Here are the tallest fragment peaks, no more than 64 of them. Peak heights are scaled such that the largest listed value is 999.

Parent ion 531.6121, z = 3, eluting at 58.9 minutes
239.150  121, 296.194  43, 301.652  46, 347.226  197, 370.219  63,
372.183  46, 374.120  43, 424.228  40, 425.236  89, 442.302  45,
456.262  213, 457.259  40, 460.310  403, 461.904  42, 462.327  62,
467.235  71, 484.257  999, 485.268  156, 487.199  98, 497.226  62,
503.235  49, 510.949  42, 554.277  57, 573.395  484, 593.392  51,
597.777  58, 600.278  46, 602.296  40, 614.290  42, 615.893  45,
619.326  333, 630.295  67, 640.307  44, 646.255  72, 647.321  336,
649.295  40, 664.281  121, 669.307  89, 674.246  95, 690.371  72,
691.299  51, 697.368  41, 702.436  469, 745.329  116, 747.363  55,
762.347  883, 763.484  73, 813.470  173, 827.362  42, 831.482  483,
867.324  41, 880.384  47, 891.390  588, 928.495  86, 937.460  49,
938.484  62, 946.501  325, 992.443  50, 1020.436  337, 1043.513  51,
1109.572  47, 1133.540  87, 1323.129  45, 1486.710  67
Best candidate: VRNNYDEEIISLK (confidence 99%)
Modifications: none
Chemical formula: C69H113N19O24
Error: -3.8 ppm
Explained intensity: 75%
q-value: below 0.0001
Protein match: Desmoplakin (DSP, P15924)
Location: 1351-1363
Neutral mass: 1591.814 Da
Order taken from the database: V1-N3, S11-K13
Fragment ions: b4 484.257; b6 762.347; b7 891.390; y5 573.395; y7 831.482; y6 702.436; y4 460.310; b8 1020.436; b5 647.321; a5 619.326; y8 946.501; a4 456.262; y3 347.226; y7-H2O 813.470; b2-NH3 239.150; b6-NH3 745.329; DEEI internal 487.199; y8-H2O 928.495; b4-NH3 467.235; b5-NH3 630.295; b3 370.219; a8 992.443; y9 1109.572; y4-H2O 442.302; DEE internal 374.120

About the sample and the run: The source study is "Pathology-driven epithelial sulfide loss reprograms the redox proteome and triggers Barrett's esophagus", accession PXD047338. Sample from Homo sapiens. For digestion, trypsin was used. Spectra were acquired on timsTOF Pro 2.